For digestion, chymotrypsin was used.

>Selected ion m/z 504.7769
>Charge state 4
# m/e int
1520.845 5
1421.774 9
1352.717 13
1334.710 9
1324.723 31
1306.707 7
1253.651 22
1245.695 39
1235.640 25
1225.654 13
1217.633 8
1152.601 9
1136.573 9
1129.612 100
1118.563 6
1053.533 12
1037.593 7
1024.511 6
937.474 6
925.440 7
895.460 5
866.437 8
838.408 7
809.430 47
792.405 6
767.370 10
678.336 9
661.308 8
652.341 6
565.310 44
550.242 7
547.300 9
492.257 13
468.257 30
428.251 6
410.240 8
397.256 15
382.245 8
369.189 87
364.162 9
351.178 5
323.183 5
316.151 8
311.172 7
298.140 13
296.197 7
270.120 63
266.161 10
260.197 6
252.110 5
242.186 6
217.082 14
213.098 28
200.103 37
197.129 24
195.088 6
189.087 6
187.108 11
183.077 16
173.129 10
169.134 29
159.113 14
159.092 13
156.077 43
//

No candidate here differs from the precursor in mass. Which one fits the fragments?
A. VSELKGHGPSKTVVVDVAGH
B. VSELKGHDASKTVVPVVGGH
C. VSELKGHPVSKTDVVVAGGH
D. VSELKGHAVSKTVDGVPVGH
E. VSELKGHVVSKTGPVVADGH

Candidate B.

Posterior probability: 99%
Assignments:
mz,ion
156.08,y1
159.11,a2
169.13,internal VP-CO
187.11,b2
189.09,internal SE-CO
195.09,y2-H2O
197.13,internal VP
213.10,y2
217.08,internal SE
242.19,internal LK
252.11,y3-H2O
270.12,y3
296.20,internal VVP
298.14,b3-H2O
316.15,b3
323.18,internal KGH
351.18,y4-H2O
369.19,y4
410.24,internal PVVGG
428.25,internal ELKG
468.26,y5
565.31,y6
866.44,b8
937.47,b9
1024.51,b10
1152.60,b11
1225.65,a12
1235.64,b12-H2O
1253.65,b12
1324.72,a13
1334.71,b13-H2O
1352.72,b13